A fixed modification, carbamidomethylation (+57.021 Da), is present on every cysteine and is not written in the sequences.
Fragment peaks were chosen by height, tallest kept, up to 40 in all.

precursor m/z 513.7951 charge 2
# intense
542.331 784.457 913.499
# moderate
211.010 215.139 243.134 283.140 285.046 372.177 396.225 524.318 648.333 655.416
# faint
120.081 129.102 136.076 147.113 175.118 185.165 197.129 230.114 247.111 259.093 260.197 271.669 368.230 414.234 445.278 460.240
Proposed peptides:
  LEELPGQLK, 0.99
Formula: C46H79N11O15 | Monoisotopic mass: 1025.5757 Da | Precursor error: -0.1 ppm | Bonds covered: 7 of 8 | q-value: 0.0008 | From protein: Glutathione S-transferase Mu 3 (GSTM3, P21266) | Location: 132-140 | Organism: Homo sapiens | Neutral mass: 1025.576 Da | Cleavage: one end was not made by the enzyme
Fragment annotation: 542.331 is y5, 784.457 is y7, 913.499 is y8, 215.139 is a2, 283.140 is int. PGQ, 655.416 is y6, 243.134 is b2, 396.225 is int. LPGQ, 372.177 is b3, 445.278 is y4, 271.669 is y5²⁺, 260.197 is y2, 259.093 is int. EE, 129.102 is y1-H2O, 147.113 is y1

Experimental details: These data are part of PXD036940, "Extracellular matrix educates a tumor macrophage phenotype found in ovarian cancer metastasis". Species sampled: Homo sapiens. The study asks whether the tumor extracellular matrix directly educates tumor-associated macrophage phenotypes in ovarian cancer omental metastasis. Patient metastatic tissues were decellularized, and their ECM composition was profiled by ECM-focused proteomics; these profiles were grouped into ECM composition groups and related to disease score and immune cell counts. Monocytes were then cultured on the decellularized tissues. Recorded for this sample: clinical group: ovarian cancer metastasis; extract: ECM enrichment, urea solubilization, trypsin digest. The digest was prepared with trypsin. The experiment used Q Exactive as its mass spectrometer.